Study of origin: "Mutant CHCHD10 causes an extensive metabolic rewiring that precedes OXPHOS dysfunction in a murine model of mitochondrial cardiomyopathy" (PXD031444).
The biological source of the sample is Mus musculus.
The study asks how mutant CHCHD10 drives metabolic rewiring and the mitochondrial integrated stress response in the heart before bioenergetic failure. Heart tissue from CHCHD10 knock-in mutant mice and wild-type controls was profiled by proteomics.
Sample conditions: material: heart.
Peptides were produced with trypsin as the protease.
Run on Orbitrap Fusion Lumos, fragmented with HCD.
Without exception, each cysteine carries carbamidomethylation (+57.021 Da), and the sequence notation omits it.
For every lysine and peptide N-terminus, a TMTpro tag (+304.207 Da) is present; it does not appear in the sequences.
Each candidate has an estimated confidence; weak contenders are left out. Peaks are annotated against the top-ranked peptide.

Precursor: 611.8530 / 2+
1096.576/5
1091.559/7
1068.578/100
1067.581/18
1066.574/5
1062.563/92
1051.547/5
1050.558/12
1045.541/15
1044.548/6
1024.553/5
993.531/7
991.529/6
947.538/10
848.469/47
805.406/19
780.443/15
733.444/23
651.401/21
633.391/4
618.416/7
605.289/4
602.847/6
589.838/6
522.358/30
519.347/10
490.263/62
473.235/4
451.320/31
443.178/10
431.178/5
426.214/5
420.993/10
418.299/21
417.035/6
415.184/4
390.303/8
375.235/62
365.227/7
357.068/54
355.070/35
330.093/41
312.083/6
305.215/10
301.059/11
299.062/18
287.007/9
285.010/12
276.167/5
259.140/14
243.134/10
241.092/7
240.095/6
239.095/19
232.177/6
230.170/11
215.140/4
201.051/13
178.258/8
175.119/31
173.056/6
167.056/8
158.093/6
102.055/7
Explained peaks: 175.119 -> y1 +R, 276.167 -> y2 +T, 375.235 -> y3 +V, 490.263 -> y4 +D, 605.289 -> y5 +D, 805.406 -> y7 +TV, 418.299 -> b1 +I, 519.347 -> b2 +T, 618.416 -> b3 +V, 733.444 -> b4 +D, 848.469 -> b5 +D, 947.538 -> b6 +V, 158.093 -> y1-NH3, 259.140 -> y2-NH3, 473.235 -> y4-NH3, 390.303 -> a1, 602.847 -> parent-H2O 2+, 431.178 -> int(TVDD), 305.215 -> cleaved tag
Proposed peptide: ITVDDVTR (confidence 99%)
Formula: C46[13C]7H92N12[15N]2O18
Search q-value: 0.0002
Residues the ladder does not order: none